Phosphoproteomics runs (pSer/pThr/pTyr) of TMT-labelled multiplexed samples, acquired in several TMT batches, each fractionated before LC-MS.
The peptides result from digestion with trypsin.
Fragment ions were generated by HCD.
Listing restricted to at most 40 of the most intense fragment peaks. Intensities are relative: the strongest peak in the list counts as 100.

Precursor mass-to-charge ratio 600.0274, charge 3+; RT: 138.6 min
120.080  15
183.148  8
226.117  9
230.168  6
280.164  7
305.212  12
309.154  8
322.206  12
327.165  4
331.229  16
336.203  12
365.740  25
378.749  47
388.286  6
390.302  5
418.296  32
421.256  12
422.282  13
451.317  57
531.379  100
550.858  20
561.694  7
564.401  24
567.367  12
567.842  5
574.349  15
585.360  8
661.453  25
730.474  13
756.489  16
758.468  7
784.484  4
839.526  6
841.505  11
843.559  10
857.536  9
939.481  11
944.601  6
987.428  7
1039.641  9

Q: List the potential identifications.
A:
- (tmtpro)-LIPQTLS(ph)PLK(tmtpro) [99%]

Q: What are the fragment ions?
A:
451.317 y1
564.401 y2
661.453 y3
331.229 y3++
418.296 b1
531.379 b2
756.489 b4
857.536 b5
730.474 y4-H3PO4
365.740 y4-H3PO4++
843.559 y5-H3PO4
422.282 y5-H3PO4++
944.601 y6-H3PO4
585.360 y8-H3PO4++
839.526 b5-H2O
1039.641 b7-H3PO4
390.302 a1
567.367 p-H3PO4+++
226.117 int(PQ)
309.154 int(PQT-H2O)
327.165 int(PQT)
305.212 cleaved tag

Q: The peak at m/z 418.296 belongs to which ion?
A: Assignment for m/z 418.296: b1, i.e. the first residue (L), charge 1+.

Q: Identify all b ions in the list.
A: b1, b2, b4 and b5.

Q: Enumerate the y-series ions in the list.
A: y1, y2 and y3.